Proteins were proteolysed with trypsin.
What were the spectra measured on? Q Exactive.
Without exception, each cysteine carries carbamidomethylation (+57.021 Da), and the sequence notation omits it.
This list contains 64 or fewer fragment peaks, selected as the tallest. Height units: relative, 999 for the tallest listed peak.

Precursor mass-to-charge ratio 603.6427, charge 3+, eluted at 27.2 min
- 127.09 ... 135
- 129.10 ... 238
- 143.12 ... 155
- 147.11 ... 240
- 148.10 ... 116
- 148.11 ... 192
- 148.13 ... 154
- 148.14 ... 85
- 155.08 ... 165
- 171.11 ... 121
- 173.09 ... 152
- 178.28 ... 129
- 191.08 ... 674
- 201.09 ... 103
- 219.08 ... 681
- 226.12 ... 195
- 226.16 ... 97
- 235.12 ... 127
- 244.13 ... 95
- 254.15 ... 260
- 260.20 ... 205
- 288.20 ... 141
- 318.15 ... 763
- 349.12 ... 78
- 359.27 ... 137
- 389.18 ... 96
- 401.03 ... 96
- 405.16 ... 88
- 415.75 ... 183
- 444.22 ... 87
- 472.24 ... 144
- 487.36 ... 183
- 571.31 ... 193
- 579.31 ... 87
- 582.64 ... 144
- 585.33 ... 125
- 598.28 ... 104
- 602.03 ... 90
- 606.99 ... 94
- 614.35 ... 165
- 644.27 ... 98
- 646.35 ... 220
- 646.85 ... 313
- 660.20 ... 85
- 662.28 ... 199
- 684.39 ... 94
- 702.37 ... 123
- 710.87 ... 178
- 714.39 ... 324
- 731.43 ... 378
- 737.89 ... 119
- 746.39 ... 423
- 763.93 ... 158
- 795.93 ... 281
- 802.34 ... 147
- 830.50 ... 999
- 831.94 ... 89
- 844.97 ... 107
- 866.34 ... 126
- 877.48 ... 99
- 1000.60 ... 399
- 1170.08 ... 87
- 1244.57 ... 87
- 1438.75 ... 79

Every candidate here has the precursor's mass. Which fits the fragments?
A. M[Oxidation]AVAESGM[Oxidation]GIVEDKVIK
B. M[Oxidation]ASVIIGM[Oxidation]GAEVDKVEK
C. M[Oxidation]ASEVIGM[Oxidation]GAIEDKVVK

M[Oxidation]AVAESGM[Oxidation]GIVEDKVIK, candidate A. Matched b and y ions: 17 for A, 3 for B and 5 for C.

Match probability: 0.99
Peak annotations: 129.10 (y1-H2O) | 143.12 (internal AV-CO) | 147.11 (y1) | 155.08 (b2-CH4SO) | 171.11 (internal AV) | 173.09 (internal AE-CO) | 191.08 (a2) | 201.09 (internal AE) | 219.08 (b2) | 244.13 (internal DK) | 254.15 (b3-CH4SO) | 260.20 (y2) | 318.15 (b3) | 349.12 (internal SGM[Oxidation]G) | 359.27 (y3) | 389.18 (b4) | 415.75 (y7++) | 472.24 (internal VEDK) | 487.36 (y4) | 598.28 (b7-CH4SO) | 614.35 (y12-CH4SO++) | 644.27 (b7-H2O) | 646.35 (y12++) | 646.85 (y12++ isotope) | 662.28 (b7) | 710.87 (y13++) | 714.39 (y14-CH4SO++) | 731.43 (y6) | 746.39 (y14++) | 763.93 (y15-CH4SO++) | 795.93 (y15++) | 802.34 (b9-CH4SO) | 830.50 (y7) | 866.34 (b9) | 1000.60 (y9)